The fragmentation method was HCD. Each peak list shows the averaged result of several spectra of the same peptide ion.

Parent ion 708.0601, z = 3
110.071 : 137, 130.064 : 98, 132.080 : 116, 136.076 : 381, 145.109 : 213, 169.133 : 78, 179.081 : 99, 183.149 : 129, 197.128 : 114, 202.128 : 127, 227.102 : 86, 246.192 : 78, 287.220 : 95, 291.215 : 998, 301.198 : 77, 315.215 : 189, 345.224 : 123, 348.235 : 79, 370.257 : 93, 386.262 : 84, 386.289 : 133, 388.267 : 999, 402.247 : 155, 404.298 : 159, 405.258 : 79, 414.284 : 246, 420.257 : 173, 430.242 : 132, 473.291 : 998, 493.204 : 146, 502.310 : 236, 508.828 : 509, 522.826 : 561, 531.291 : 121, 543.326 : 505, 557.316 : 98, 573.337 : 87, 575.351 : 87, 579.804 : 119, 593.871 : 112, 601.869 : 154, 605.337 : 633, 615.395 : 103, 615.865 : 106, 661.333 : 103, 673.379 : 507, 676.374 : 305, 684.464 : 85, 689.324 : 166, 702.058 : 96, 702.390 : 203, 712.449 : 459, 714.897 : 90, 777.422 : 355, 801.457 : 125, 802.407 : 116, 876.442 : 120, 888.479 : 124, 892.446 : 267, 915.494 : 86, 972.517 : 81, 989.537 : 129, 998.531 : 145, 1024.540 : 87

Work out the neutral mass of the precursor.
2121.158 Da, where the mass equals 3 times (m/z − 1.00728).

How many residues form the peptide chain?
The peptide has 15 residues.

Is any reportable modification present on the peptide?
Yes. Present: an iTRAQ 4-plex tag on the N-terminus, an iTRAQ 4-plex tag on K4 and an iTRAQ 4-plex tag on K15.

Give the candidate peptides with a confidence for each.
[iTRAQ4plex]-GPIK[iTRAQ4plex]FNVWDTAGQEK[iTRAQ4plex]
Confidence: 99%

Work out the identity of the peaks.
291.22 [y_1]; 473.29 [b_6(2+)]; 605.34 [y_4]; 522.83 [b_7(2+)]; 673.38 [b_9(2+)]; 777.42 [y_6]; 676.37 [y_5]; 892.45 [y_7]; 145.11 [intact tag]; 702.39 [precursor-NH3(3+)]; 420.26 [y_2]; 402.25 [y_2-H2O]; 386.29 [int IK[iTRAQ4plex]]; 202.13 [b_1]; 531.29 [y_3-NH3]; 615.87 [b_8(2+)]; 702.06 [precursor-H2O(3+)]; 714.90 [b_10-H2O(2+)]; 684.46 [b_4]

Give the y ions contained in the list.
y1, y2, y4, y5, y6 and y7.

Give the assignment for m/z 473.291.
At m/z 473.291 the ion is b_6(2+), which denotes the first 6 residues (GPIKFN), charge 2+.

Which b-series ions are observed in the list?
b1, b4, b6, b7, b8 and b9.